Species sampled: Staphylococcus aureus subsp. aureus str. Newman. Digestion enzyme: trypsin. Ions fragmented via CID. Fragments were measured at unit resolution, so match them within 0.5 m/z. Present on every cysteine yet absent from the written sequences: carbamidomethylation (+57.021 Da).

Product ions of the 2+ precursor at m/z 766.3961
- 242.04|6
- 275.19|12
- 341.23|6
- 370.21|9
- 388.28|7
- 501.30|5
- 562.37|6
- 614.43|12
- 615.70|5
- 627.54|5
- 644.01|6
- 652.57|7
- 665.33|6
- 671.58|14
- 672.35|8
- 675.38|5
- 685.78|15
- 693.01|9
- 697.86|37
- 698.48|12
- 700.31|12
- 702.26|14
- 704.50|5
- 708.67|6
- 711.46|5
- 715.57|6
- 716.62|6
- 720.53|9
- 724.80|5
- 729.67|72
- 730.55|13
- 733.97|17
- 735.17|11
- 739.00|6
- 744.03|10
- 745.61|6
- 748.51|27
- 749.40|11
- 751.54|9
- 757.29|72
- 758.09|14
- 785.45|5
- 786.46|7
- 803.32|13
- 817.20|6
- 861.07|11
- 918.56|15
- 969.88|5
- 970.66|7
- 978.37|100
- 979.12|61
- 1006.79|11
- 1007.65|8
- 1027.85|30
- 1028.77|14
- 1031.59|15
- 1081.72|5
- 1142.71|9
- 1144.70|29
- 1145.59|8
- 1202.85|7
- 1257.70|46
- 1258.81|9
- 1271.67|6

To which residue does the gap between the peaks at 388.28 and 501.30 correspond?
The spacing comes out at 113.02. That corresponds to leucine or isoleucine (L/I), residue mass 113.08.

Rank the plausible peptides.
HHIIIDQIGDENK
Probability correct: 0.99
Alternative assignments: nothing close

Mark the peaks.
b2 (275.19) | b3-H2O (370.21) | b3 (388.28) | b4 (501.30) | y5 (562.37) | b5 (614.43) | y6 (675.38) | y12^2 (697.86) | b6-H2O (711.46) | b6 (729.67) | b6 M+1 (730.55) | prec-H2O^2 (757.29) | y7-H2O (785.45) | y7-NH3 (786.46) | y7 (803.32) | y8 (918.56) | b8 (970.66) | y9 (1031.59) | b10 (1142.71) | y10 (1144.70) | y10 M+1 (1145.59) | y11 (1257.70) | y11 M+1 (1258.81) | b11 (1271.67)

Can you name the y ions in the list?
y5, y6, y7, y8, y9, y10, y11 and y12.